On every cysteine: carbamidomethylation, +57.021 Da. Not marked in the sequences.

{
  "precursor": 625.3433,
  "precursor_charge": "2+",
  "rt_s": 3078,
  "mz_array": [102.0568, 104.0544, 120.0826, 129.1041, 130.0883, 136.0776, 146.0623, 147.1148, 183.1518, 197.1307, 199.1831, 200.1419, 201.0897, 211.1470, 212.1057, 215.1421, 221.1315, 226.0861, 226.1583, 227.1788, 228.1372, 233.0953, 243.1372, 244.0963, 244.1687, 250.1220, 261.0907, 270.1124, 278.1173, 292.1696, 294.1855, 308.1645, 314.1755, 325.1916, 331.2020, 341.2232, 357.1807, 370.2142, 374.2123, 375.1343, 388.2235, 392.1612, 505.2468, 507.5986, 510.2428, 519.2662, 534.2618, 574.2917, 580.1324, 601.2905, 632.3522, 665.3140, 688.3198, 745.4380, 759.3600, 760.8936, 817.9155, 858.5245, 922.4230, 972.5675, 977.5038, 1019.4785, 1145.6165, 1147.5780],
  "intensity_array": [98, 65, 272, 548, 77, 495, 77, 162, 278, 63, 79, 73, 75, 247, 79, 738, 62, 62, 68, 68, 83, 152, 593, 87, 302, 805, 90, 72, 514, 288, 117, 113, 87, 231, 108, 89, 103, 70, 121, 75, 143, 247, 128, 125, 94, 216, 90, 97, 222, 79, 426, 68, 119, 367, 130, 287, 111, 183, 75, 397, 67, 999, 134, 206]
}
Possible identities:
* NYNLILMGSPK (prob. 0.99)
Precursor error: +14.7 ppm
Bond coverage: 9 of 10
Residues whose order the peaks leave open: N1-Y2
Fragment annotation:
250.12 → a(2)
129.10 → y(1)-H2O
278.12 → b(2)
136.08 → immonium Y
632.35 → y(6)
972.57 → y(9)
745.44 → y(7)
244.17 → y(2)
392.16 → b(3)
519.27 → y(5)
858.52 → y(8)
147.11 → y(1)
388.22 → y(4)
505.25 → b(4)
308.16 → y(6)-NH3 2+
331.20 → y(3)
261.09 → b(2)-NH3
341.22 → int(NLI)
314.18 → y(3)-NH3
228.14 → int(NL)
199.18 → int(LI-CO)
130.09 → y(1)-NH3
375.13 → b(3)-NH3
200.14 → int(NL-CO)
370.21 → y(4)-H2O
226.16 → y(2)-H2O
227.18 → int(LI)
104.05 → immonium M

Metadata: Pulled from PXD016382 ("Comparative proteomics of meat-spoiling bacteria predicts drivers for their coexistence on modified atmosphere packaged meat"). Experimental condition: material: bacterial cells; medium: meat simulation medium; time: exponential growth phase. The digestion used trypsin. Precursors were fragmented using HCD; instrument: Q Exactive HF-X.